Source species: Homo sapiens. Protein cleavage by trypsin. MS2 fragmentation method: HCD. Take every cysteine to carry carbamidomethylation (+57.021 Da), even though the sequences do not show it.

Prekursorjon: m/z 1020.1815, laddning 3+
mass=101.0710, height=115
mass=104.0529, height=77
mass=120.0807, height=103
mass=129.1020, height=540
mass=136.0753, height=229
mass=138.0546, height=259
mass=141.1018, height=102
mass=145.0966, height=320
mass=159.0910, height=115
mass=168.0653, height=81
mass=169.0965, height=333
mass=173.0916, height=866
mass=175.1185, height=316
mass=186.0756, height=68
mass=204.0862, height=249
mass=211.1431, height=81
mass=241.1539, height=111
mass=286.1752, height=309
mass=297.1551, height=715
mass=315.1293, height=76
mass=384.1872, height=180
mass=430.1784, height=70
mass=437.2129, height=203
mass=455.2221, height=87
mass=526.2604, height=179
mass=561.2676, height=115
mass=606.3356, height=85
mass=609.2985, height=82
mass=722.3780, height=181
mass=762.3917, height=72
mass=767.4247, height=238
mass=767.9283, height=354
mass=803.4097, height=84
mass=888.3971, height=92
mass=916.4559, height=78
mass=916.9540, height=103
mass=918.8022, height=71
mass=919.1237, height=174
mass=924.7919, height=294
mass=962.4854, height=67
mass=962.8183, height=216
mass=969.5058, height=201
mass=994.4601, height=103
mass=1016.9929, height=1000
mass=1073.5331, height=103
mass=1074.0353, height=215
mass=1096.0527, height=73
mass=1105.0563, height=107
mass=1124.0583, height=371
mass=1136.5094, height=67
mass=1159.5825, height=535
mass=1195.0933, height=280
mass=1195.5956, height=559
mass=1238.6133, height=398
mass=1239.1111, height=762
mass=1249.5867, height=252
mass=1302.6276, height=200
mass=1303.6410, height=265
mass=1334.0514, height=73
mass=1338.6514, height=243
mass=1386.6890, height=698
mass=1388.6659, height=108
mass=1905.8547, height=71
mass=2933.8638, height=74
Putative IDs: {"TALPAQSAATLPARTQETPSAQMEGFLNR picked at isotope +1": "probable"}
Modified residues: none | Calculated monoisotopic mass: 3056.5349 Da | Share of listed intensity explained: 67% | Backbone bonds with an ion: 12 of 28 | Species: Homo sapiens | Observed mass: 3057.523 Da (M+1 peak) | Stretches of unproven order: T1-A2, P4-A5, P12-T18, P19-E24, G25-N28
Assigned peaks: 101.0710: imm. Q | 104.0529: imm. M | 120.0807: imm. F | 141.1018: internal-PA-CO | 145.0966: a(2) | 169.0965: internal-PA | 173.0916: b(2) | 175.1185: y(1) | 211.1431: internal-LP | 286.1752: b(3) | 297.1551: internal-PAQ | 384.1872: internal-PAQS | 455.2221: internal-PAQSA | 526.2604: internal-PAQSAA | 606.3356: y(5) | 722.3780: b(8)-H2O | 924.7919: y(26)^3+ | 962.4854: y(27)^3+ | 962.8183: y(27)^3+ isotope | 1016.9929: y(18)^2+ | 1073.5331: y(19)^2+ | 1074.0353: y(19)^2+ isotope | 1124.0583: y(20)^2+ | 1159.5825: y(21)^2+ | 1195.0933: y(22)^2+ | 1195.5956: y(22)^2+ isotope | 1238.6133: y(23)^2+ | 1239.1111: y(23)^2+ isotope | 1249.5867: y(11) | 1302.6276: y(24)^2+ | 1386.6890: y(26)^2+